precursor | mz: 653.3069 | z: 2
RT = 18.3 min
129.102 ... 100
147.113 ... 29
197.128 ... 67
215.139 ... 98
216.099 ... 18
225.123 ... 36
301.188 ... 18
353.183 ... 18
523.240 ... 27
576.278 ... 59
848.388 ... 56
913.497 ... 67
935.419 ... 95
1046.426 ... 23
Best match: ELQSGSQGGWEK
Match confidence: 90%
PTMs: none | Precursor mass error: -0.3 ppm | Share of listed intensity explained: 76% | Residues whose order the peaks leave open: E1-Q3, G5-Q7, G8-E11
Ions assigned:
129.102  y1-H2O+
147.113  y1+
215.139  a2+
216.099  int(QS)
225.123  b2-H2O+
353.183  b3-H2O+
523.240  y10-H2O++
576.278  y5+
848.388  y8+
935.419  y9+

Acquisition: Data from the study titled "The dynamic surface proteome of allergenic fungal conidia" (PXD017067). The study profiles surface-exposed and secreted proteins of allergenic fungal conidia by trypsin shaving, comparing the Aspergillus fumigatus surface proteome across growth temperatures and germination stages, and extends the comparison to Alternaria alternata, Penicillium rubens and Cladosporium herbarum. Sample details: material: resting conidia. Digested with trypsin. Spectrometer: Q Exactive.